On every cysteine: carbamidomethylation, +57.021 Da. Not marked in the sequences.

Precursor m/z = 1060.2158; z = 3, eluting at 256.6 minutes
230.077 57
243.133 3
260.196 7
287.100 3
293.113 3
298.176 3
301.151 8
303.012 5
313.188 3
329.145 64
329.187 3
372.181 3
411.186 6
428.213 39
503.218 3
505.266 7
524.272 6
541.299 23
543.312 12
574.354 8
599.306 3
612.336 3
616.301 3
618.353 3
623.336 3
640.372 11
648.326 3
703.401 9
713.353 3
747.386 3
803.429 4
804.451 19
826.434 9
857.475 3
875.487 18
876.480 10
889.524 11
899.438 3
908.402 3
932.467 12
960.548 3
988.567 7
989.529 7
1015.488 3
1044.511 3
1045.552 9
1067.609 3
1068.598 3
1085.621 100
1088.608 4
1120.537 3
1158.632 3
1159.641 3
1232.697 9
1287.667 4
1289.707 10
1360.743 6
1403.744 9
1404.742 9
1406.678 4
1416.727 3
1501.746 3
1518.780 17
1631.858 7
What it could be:
1. DNVVIVYELLEEMLDNGFPLATESNILK	99%
Calculated mass: 3177.6155 Da
Explained intensity: 84%
Backbone bonds with an ion: 23 of 27
Organism: Homo sapiens
Residues whose order the peaks leave open: D1-N2, S24-I26, L27-K28
Assigned peaks: 1085.621 (y10), 329.145 (b3), 230.077 (b2), 428.213 (b4), 541.299 (b5), 804.451 (y7), 875.487 (y8), 1518.780 (y14), 932.467 (b8), 543.312 (y10++), 640.372 (b6), 1289.707 (y12), 1404.742 (y13 M+1), 703.401 (y6), 1232.697 (y11), 1045.552 (b9), 1403.744 (y13), 301.151 (a3), 574.354 (y5), 260.196 (y2), 1631.858 (y15), 505.266 (int IVYE), 988.567 (y9), 411.186 (b4-NH3), 524.272 (b5-NH3), 803.429 (b7), 1287.667 (b11), 503.218 (int LEEM), 623.336 (b6-NH3), 1067.609 (y10-H2O), 1159.641 (b10 M+1), 1068.598 (y10-NH3), 293.113 (int YE), 1416.727 (b12), 287.100 (int DNG), 1501.746 (y14-NH3), 1158.632 (b10), 599.306 (int PLATES), 857.475 (y8-H2O), 313.188 (int NVV), 243.133 (int EL)

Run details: The origin of the sample is Homo sapiens. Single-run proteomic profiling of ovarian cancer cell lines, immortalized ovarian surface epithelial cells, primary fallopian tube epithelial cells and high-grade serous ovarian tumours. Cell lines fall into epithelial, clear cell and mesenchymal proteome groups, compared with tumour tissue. Conditions of this sample: material: high-grade serous ovarian tumour tissue; clinical group: high-grade serous ovarian cancer. The proteins were cleaved with trypsin. For these spectra the fragmentation method was HCD.